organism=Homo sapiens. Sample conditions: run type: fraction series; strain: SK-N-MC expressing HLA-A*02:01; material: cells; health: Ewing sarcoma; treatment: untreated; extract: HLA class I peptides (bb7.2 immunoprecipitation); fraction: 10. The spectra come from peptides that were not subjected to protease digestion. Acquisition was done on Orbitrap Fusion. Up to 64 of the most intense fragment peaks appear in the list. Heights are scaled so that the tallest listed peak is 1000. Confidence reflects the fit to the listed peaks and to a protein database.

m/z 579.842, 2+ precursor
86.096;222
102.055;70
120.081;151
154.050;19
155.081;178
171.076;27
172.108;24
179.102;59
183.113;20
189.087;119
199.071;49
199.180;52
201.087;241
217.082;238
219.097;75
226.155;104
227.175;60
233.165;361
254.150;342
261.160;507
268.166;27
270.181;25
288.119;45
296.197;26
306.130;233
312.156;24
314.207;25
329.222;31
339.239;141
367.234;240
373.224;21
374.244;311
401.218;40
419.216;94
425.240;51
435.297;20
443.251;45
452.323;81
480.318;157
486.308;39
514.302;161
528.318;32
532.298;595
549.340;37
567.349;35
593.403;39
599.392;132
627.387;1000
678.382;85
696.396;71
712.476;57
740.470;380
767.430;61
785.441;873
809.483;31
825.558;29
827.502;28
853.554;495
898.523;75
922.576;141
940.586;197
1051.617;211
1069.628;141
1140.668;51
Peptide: FLLPGVLLSEA (near certain, 99%)
PTMs: none
Elemental formula: C56H91N11O15
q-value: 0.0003
Organism: Homo sapiens
Measured neutral mass: 1157.669 Da
Ions assigned:
immonium L/I: 86.096
immonium E: 102.055
immonium F: 120.081
int. PG: 155.081
int. SE-CO: 189.087
int. SE-H2O: 199.071
int. LL-CO: 199.180
y2-H2O: 201.087
int. SE: 217.082
y2: 219.097
int. LL: 227.175
a2: 233.165
int. PGV: 254.150
b2: 261.160
int. LPG: 268.166
int. GVL: 270.181
y3-H2O: 288.119
int. LLS-H2O: 296.197
y3: 306.130
int. LLS: 314.207
int. LPGV: 367.234
b3: 374.244
y4: 419.216
int. LLSE: 443.251
int. PGVLL: 480.318
b5: 528.318
y5: 532.298
int. PGVLLS: 567.349
a6: 599.392
b6: 627.387
a7: 712.476
b7: 740.470
y8-H2O: 767.430
y8: 785.441
a8: 825.558
b8: 853.554
y9: 898.523
b9-H2O: 922.576
b9: 940.586
b10-H2O: 1051.617
b10: 1069.628